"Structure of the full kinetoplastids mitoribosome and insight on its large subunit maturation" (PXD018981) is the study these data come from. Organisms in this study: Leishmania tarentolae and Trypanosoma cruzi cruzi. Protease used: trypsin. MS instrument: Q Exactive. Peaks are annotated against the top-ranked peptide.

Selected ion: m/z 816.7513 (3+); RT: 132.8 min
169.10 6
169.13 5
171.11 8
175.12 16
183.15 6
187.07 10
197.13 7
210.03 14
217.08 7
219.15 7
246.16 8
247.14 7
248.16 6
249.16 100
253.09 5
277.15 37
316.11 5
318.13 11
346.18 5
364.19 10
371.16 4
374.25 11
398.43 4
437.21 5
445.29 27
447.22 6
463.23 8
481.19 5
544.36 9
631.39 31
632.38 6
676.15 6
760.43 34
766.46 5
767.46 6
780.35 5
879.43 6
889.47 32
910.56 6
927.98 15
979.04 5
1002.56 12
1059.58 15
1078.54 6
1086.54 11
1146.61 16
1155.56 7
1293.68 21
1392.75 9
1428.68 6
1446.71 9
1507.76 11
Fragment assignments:
175.12 y1+ +R
246.16 y2+ +A
374.25 y3+ +K
445.29 y4+ +A
544.36 y5+ +V
631.39 y6+ +S
760.43 y7+ +E
889.47 y8+ +E
1002.56 y9+ +L
1059.58 y10+ +G
1146.61 y11+ +S
1293.68 y12+ +F
1392.75 y13+ +V
1507.76 y14+ +D
927.98 y17++ +PLH
1086.54 y20++ +SET
277.15 b2+ +LY
364.19 b3+ +S
1155.56 b10+
1446.71 b13+ +FSG
346.18 b3-H2O+
1428.68 b13-H2O+
249.16 a2+
171.11 int(GL)
217.08 int(SE)
219.15 int(VF-CO)
247.14 int(VF)
253.09 int(HD)
318.13 int(SET)
481.19 int(YSET)
Plausible peptides:
1. LYSETPLHDVFSGLEESVAKAR 99%
Modified residues: none; Calculated monoisotopic mass: 2447.2333 Da; Mass error: -0.5 ppm; Matched intensity: 78%; Cleavages seen: 17 of 21; Order taken from the database: L1-Y2, E4-T5, P6-H8